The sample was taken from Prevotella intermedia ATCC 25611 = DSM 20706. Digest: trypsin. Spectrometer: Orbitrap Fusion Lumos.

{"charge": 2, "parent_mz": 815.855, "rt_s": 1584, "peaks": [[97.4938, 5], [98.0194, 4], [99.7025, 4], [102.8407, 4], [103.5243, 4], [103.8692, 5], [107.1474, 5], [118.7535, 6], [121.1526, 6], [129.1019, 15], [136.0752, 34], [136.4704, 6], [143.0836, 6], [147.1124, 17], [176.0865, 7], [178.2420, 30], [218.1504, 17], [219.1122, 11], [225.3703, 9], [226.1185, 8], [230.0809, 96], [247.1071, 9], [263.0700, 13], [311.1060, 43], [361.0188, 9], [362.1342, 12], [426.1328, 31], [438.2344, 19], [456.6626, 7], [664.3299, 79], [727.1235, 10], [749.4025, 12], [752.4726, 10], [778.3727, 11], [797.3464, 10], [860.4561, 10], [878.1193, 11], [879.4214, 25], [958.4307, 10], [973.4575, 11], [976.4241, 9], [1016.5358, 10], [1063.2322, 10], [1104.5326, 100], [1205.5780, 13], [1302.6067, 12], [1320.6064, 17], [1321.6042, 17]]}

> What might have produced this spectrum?
YM[Oxidation]DTPQTNPEGYAK
Est. probability: 99%
Other candidates: none close

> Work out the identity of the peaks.
y1-H2O+ 129.10
Imm-Y 136.08
y1+ 147.11
y2+ 218.15
PQ internal 226.12
b2-CH4SO+ 247.11
M[Oxidation]D internal 263.07
b2+ 311.11
b3-CH4SO+ 362.13
b3+ 426.13
y4+ 438.23
y6+ 664.33
y7+ 778.37
y8+ 879.42
y10+ 1104.53
y11+ 1205.58
y12-H2O+ 1302.61
y12+ 1320.61
y12+ isotope 1321.60

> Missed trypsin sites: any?
No, none.